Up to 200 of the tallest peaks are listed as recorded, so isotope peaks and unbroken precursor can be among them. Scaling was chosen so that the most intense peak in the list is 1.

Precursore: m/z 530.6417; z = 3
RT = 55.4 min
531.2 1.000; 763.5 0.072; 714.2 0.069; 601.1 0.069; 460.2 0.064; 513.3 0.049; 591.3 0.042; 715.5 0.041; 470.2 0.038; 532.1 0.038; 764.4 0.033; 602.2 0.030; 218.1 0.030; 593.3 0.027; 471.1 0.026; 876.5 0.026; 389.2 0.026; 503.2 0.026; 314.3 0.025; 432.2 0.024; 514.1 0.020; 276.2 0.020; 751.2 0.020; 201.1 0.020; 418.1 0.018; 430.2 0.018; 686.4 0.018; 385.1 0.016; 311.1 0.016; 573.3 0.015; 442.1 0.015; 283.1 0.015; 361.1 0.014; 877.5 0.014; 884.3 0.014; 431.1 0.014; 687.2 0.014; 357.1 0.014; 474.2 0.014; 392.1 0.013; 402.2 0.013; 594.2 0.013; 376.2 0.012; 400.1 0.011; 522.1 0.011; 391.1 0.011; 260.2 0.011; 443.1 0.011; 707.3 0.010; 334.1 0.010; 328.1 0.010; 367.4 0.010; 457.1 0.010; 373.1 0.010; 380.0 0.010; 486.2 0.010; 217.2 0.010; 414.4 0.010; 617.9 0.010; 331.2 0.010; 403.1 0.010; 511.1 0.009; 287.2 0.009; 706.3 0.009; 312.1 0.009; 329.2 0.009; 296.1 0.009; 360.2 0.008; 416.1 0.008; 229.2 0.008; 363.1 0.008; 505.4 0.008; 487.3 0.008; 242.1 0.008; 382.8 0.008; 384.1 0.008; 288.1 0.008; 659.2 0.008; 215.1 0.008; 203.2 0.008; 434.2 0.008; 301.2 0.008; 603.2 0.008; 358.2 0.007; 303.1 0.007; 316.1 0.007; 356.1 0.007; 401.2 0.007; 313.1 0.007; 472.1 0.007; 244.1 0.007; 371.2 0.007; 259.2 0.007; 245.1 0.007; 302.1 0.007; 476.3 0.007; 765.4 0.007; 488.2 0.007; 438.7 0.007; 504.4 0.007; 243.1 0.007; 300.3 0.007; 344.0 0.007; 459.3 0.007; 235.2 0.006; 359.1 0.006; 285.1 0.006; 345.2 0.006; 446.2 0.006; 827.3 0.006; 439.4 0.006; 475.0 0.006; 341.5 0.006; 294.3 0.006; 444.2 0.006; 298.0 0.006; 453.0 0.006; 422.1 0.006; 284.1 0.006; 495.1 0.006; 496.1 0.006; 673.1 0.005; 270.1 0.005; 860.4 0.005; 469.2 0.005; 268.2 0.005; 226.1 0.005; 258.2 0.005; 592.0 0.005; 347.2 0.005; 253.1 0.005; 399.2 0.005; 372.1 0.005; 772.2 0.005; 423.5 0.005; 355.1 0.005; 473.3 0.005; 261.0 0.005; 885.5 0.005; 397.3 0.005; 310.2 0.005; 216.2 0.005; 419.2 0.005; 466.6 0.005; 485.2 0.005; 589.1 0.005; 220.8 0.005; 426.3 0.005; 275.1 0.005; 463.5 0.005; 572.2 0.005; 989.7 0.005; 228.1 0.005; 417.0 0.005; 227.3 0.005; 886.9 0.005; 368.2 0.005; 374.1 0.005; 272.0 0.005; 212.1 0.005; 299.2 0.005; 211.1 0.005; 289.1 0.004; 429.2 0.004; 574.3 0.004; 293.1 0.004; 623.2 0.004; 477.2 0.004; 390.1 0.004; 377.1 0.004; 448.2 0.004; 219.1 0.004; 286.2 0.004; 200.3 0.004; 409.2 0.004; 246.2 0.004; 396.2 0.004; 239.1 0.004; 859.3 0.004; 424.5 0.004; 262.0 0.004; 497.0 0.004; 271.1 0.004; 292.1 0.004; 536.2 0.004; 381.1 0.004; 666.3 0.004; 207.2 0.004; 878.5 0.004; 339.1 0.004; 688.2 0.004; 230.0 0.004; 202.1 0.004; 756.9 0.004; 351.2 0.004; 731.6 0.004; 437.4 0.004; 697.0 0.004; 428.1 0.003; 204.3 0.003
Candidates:
1. RSPEMLLGIYGILK (99%)
Calculated monoisotopic mass: 1588.9011 Da
Matched intensity: 15%
Backbone bonds with an ion: 9 of 13
Precursor neutral mass: 1588.903 Da
Order not shown by the fragments: R1-S2, P3-E4, G11-I12, L13-K14
Labelled peaks: 260.2 y2; 430.2 y4; 593.3 y5; 706.3 y6; 763.5 y7; 876.5 y8; 438.7 y8 2+; 244.1 b2; 470.2 b4; 601.1 b5; 714.2 b6; 827.3 b7; 414.4 b7 2+; 594.2 y5 isotope; 602.2 b5 isotope; 764.4 y7 isotope; 877.5 y8 isotope

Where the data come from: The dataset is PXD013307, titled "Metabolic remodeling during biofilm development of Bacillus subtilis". organism=Bacillus subtilis subsp. subtilis NCIB 3610 = ATCC 6051 = DSM 10. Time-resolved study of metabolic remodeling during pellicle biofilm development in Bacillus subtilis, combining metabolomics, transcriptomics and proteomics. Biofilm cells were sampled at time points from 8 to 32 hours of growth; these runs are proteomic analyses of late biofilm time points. Experimental condition: strain: NCIB 3610; material: pellicle biofilm cells; time: 28 h. enzyme=trypsin. Ions fragmented via HCD. The fragment scans are low resolution (about ±0.5 m/z).